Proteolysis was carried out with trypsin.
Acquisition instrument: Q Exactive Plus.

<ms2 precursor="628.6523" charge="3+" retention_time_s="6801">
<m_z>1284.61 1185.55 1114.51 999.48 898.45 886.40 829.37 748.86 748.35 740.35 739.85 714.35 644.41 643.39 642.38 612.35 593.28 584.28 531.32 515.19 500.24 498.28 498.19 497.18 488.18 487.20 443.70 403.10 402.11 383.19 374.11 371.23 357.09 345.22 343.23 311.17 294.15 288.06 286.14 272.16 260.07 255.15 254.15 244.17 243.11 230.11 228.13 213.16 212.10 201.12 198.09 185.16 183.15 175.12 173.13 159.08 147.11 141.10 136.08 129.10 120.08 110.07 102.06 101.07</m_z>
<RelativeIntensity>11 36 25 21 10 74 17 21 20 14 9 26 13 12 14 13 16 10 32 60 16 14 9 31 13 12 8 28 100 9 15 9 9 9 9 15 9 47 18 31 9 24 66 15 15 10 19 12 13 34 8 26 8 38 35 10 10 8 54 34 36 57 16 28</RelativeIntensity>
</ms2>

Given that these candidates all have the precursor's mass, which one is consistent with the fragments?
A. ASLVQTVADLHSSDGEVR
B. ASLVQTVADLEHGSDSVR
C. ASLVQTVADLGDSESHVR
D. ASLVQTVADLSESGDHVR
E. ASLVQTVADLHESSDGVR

C, ASLVQTVADLGDSESHVR.

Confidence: confident
Peak identities:
886.40 y8
254.15 b3-H2O
110.07 imm H
175.12 y1
1185.55 y11
272.16 b3
101.07 imm Q
714.35 y6
1114.51 y10
748.86 y14-NH3++
999.48 y9
748.35 y14-H2O++
286.14 VAD internal
829.37 y7
102.06 imm E
593.28 y11++
500.24 y9++
244.17 a3
498.28 y4
1284.61 y12
584.28 y11-H2O++
159.08 b2
898.45 y17-NH3++
371.23 b4
343.23 a4
443.70 y8++